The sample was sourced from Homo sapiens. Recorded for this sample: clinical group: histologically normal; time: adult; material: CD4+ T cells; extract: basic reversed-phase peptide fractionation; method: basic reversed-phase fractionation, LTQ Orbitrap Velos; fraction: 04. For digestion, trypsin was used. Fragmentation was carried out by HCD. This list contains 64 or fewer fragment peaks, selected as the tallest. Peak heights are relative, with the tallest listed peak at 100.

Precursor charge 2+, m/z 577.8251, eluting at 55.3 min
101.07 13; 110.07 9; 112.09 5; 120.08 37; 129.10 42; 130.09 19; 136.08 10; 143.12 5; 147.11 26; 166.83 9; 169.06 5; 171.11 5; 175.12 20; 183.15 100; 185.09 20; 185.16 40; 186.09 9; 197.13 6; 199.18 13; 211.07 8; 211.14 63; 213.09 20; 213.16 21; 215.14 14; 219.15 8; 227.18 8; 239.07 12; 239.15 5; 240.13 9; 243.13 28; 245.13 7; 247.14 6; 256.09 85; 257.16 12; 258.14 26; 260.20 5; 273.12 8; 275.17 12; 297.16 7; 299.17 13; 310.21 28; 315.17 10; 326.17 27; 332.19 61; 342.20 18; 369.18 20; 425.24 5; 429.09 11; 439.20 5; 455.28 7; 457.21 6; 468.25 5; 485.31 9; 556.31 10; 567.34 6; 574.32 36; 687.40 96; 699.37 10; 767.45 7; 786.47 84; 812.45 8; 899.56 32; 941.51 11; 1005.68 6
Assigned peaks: y1 +K = 147.11 | y2 +Q = 275.17 | y3 +G = 332.19 | y5 +EL = 574.32 | y6 +I = 687.40 | y7 +V = 786.47 | y8 +L = 899.56 | b2 +[Carbamyl]-DP = 256.09 | b3 +L = 369.18 | b4 +V = 468.25 | y1-H2O = 129.10 | y1-NH3 = 130.09 | y2-H2O = 257.16 | y2-NH3 = 258.14 | y3-NH3 = 315.17 | y5-H2O = 556.31 | int LG-CO = 143.12 | int LG = 171.11 | int PL-CO = 183.15 | int LV-CO = 185.16 | int GQ = 186.09 | int PL = 211.14 | int LV = 213.16 | int IE-CO = 215.14 | int IE = 243.13 | int LGQ = 299.17 | int PLV = 310.21 | int VIE = 342.20 | int LVIE = 455.28 | immonium Q = 101.07
Best candidate: [Carbamyl]-DPLVIELGQK (0.99)
Theoretical neutral mass: 1153.6343 Da; Error: +1.2 ppm; Matched intensity: 73%; Protein: Peptidyl-prolyl cis-trans isomerase FKBP11 (FKBP11, Q9NYL4); Position in protein: 81-90; Protein's organism: Homo sapiens; Order not shown by the fragments: D1-P2, E6-L7